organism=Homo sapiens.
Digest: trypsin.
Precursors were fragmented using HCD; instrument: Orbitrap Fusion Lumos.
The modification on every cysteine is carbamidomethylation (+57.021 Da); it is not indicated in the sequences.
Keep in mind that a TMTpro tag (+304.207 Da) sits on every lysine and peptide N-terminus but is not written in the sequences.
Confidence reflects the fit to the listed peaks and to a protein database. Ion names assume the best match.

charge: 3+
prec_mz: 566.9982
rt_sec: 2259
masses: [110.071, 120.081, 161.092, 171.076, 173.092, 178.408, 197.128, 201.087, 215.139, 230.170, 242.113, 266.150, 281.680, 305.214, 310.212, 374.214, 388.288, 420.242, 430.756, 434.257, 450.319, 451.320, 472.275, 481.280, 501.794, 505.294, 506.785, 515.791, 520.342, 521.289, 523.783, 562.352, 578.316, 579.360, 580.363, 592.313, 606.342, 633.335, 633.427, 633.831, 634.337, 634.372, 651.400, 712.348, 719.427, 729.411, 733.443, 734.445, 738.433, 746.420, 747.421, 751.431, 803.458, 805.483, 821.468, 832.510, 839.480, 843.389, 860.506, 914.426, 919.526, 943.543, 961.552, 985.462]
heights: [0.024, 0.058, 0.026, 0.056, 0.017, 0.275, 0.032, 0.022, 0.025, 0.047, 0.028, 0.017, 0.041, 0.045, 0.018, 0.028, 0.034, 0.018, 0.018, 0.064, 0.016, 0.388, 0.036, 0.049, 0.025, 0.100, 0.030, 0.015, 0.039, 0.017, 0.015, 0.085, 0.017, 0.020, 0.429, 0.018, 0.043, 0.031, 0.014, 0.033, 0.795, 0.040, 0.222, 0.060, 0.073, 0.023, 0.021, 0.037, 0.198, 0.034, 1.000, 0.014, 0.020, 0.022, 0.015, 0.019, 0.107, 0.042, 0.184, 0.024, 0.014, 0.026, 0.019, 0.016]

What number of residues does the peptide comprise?
The peptide is 10 residues long.

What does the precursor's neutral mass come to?
By the relation M = (m/z − 1.00728) × 3, M is 1697.973 Da.

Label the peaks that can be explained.
451.320 y1 | 580.363 y2 | 651.400 y3 | 738.433 y4 | 839.480 y5 | 420.242 y5^2 | 434.257 b1 | 505.294 b2 | 634.337 b3 | 747.421 b4 | 860.506 b5 | 961.552 b6 | 562.352 y2-H2O | 281.680 y2-H2O^2 | 634.372 y3-NH3 | 821.468 y5-H2O | 729.411 b4-H2O | 943.543 b6-H2O | 606.342 a3 | 719.427 a4 | 832.510 a5 | 173.092 int(AE-CO) | 197.128 int(LT-H2O) | 201.087 int(AE) | 215.139 int(LT) | 305.214 intact tag

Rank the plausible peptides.
EAELLTSAEK
Confidence: 99%
Other candidates: n/a

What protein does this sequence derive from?
Mitotic checkpoint serine/threonine-protein kinase BUB1 beta (BUB1B, O60566), residues 429 to 438.

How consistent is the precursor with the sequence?
Compared with the calculated m/z (566.9972), the error amounts to +1.8 ppm.

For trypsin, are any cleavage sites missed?
None.

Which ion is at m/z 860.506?
The peak at m/z 860.506 is the ion b5, which here means the first 5 residues (EAELL), charge 1+.